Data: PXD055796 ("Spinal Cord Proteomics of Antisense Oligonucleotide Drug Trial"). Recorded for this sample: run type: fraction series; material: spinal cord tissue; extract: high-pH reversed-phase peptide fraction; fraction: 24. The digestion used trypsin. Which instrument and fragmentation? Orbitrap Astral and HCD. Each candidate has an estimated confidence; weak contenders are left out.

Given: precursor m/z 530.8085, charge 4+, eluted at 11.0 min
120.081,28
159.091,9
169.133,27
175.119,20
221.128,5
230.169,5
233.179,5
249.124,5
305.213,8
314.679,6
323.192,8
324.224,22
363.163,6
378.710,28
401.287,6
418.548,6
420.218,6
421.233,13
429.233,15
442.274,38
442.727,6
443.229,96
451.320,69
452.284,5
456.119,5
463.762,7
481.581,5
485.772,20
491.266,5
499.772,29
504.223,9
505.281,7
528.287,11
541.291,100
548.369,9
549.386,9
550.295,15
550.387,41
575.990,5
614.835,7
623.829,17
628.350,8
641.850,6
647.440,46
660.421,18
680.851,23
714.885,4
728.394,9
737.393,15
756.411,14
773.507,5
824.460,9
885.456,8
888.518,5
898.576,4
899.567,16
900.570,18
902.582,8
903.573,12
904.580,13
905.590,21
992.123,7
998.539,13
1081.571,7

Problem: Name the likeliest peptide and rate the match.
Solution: [TMTpro]-HWQEITFNLPVK[TMTpro] (prob. 99%)

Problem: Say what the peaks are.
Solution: {"y1": 451.320, "y2": 550.387, "y3": 647.440, "y3++": 324.224, "b1": 442.274, "b2": 628.350, "b2++": 314.679, "b3": 756.411, "b3++": 378.710, "b4": 885.456, "b4++": 443.229, "b5": 998.539, "b5++": 499.772, "b6++": 550.295, "b7++": 623.829, "b8++": 680.851, "b9++": 737.393, "b6-H2O": 1081.571, "b6-H2O++": 541.291, "b9-H2O++": 728.394, "int. TF-CO": 221.128, "int. TF": 249.124, "int. TFN": 363.163, "Imm-F": 120.081, "Imm-W": 159.091, "cleaved tag": 305.213}